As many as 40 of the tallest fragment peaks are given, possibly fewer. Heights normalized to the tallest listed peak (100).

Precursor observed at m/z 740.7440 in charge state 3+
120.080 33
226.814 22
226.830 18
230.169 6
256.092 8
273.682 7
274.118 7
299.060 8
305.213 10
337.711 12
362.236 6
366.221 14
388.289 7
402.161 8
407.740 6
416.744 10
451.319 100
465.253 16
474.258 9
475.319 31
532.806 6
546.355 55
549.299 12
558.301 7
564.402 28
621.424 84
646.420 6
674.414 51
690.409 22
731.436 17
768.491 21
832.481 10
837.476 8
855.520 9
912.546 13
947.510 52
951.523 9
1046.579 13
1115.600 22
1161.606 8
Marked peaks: {"Imm-F": 120.080, "tag ion": 305.213, "b1": 362.236, "internal-QGTD": 402.161, "y1": 451.319, "b2": 475.319, "b3": 546.355, "y2": 564.402, "y3": 621.424, "a4": 646.420, "b4": 674.414, "b5": 731.436, "y4": 768.491, "b6": 832.481, "y5": 855.520, "y6": 912.546, "b7": 947.510, "b8": 1046.579, "b9": 1161.606}
Ranking:
1. [+304.2071]-GLAQGTDVS[+27.9949]FGSFGLK[+304.2071] (good, 90%)
Modifications: a TMTpro tag on the N-terminus, formylation on S9 and a TMTpro tag on K16; Formula: C88[13C]14H160N20[15N]4O30; Precursor error: +0.8 ppm; Matched intensity: 70%; Backbone bonds with an ion: 15 of 15; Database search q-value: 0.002; Stretches of unproven order: none

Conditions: Protease: trypsin. Mass spectrometer: Orbitrap Fusion Lumos.